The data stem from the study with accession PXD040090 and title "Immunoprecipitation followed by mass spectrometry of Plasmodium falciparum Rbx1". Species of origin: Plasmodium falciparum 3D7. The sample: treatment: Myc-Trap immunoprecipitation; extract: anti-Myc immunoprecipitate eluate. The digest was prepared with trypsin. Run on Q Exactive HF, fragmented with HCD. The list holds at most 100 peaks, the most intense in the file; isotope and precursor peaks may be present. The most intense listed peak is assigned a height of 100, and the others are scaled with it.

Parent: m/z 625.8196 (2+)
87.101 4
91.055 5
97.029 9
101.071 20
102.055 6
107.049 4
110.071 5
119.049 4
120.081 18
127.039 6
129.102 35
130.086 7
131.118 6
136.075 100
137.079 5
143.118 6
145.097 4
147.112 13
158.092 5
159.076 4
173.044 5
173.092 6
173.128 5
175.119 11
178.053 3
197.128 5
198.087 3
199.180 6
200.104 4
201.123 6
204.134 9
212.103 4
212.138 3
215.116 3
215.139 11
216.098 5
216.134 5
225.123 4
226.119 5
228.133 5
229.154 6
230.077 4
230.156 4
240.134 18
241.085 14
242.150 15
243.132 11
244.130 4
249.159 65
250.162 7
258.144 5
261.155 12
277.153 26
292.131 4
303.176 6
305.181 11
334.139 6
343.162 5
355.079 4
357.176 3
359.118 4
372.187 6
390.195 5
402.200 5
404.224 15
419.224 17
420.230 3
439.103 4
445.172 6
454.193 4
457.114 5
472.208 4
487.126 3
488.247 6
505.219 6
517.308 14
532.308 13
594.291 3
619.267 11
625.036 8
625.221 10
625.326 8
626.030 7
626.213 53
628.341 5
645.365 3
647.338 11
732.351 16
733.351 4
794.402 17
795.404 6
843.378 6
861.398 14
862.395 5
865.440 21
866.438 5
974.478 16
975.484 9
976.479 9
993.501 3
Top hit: YLIELNDENK
Confidence: 99%
Mods: none
Formula: C55H87N13O20
Precursor error: +4.5 ppm
Share of listed intensity explained: 41%
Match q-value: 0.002
Observed mass: 1249.625 Da
Order taken from the database: Y1-L2
Peak assignments:
136.075: Y immonium
249.159: a2
129.102: y1-18
277.153: b2
974.478: y8
732.351: y6
861.398: y7
147.112: y1
261.155: y2
619.267: y5
975.484: y8 13C
976.479: y8 13C2
130.086: y1-17
250.162: a2 13C
843.378: y7-18
372.187: y3-18
505.219: y4
102.055: E immonium
137.079: Y immonium 13C
390.195: y3
343.162: internal LND
862.395: y7 13C
733.351: y6 13C
244.130: y2-17
359.118: internal NDE
357.176: internal ELN